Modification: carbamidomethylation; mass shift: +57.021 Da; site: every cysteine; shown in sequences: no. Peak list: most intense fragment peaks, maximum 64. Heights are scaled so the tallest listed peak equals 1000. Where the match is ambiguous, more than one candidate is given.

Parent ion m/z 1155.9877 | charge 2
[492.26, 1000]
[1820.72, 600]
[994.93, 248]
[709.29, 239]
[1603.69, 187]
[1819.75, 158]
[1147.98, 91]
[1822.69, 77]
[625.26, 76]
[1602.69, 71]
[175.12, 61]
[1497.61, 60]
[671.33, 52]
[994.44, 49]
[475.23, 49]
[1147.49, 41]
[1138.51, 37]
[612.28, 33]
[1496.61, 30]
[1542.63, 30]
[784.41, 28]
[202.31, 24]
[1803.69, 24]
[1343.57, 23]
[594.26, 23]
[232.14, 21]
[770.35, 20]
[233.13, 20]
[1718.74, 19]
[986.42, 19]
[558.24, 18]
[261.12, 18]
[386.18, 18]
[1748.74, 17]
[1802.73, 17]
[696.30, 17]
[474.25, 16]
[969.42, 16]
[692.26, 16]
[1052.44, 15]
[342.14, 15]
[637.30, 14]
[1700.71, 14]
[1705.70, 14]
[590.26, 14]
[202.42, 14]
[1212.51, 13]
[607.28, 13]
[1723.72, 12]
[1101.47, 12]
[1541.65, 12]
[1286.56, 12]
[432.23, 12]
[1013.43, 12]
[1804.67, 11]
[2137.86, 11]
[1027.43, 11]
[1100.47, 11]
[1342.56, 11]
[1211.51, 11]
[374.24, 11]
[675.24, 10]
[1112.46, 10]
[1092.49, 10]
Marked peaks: y1 175.12, y2 232.14, y4 492.26, y5 607.28, y6 770.35, y9 1013.43, y10 1100.47, y13 1342.56, y15 1602.69, y18 2+ 994.44, b5 594.26, b6 709.29, b8 969.42, b11 1211.51, b15 1541.65, b17 1819.75, y4-H2O 474.25, y4-NH3 475.23, y5-NH3 590.26, y16-NH3 1700.71, b6-NH3 692.26, prec-NH3 2+ 1147.49, internal PY-CO 233.13, internal PY 261.12, internal DNR 386.18, y10 13C 1101.47, b11 13C 1212.51
Leading candidate: [Gln->pyro-Glu]-QPDNRDPYGGQSGGEYDPYGR
How sure: 0.99
Next best: none found
Elemental formula: C98H135N29O37; Calculated mass: 2309.9574 Da

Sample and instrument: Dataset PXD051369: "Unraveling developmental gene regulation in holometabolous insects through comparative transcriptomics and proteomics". Sample from Bombyx mori. Conditions of this sample: material: whole animal; time: pupa, day 3 post-pupation; stage: pupa. The digesting enzyme was trypsin. The mass spectrometer used was Orbitrap Exploris 480, with HCD as the fragmentation method.